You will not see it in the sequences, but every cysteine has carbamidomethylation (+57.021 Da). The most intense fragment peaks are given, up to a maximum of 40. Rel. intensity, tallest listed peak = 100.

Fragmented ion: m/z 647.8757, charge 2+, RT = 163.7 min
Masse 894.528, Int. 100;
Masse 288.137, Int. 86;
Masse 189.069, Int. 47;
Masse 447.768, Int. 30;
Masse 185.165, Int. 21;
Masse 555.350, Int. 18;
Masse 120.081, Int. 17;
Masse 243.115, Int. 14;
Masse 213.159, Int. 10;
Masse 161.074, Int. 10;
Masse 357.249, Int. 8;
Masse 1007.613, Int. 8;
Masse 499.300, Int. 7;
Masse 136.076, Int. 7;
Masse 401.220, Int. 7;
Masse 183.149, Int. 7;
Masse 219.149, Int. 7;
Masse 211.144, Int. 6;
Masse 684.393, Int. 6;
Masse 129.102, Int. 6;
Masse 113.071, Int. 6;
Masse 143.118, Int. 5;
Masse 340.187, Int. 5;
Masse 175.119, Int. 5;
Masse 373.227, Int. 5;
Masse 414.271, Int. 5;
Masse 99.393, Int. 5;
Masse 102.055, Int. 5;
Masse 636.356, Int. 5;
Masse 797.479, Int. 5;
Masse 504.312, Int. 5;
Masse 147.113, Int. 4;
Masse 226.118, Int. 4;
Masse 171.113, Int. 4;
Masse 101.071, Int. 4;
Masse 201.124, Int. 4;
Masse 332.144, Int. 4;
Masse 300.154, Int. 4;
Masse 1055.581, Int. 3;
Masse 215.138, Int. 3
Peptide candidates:
- GMVIPIEPTPLK	almost certain
Mods: none | Elemental formula: C60H103N13O16S | Monoisotopic mass: 1293.7366 Da | Error: +0.2 ppm
Assignments: 147.113 (y(1)+), 357.249 (y(3)+), 555.350 (y(5)+), 684.393 (y(6)+), 797.479 (y(7)+), 894.528 (y(8)+), 447.768 (y(8)++), 1007.613 (y(9)+), 504.312 (y(9)++), 189.069 (b(2)+), 288.137 (b(3)+), 401.220 (b(4)+), 129.102 (y(1)-H2O+), 161.074 (a(2)+), 373.227 (a(4)+), 183.149 (IP-CO internal), 185.165 (VI-CO internal), 211.144 (IP internal), 213.159 (VI internal), 340.187 (PIE internal), 102.055 (immonium E)

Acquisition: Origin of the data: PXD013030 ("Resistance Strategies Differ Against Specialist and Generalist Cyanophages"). Recorded for this sample: organism: Synechococcus; treatment: cyanophage infection. Proteolytic enzyme: trypsin. Fragmentation: HCD; instrument: Q Exactive.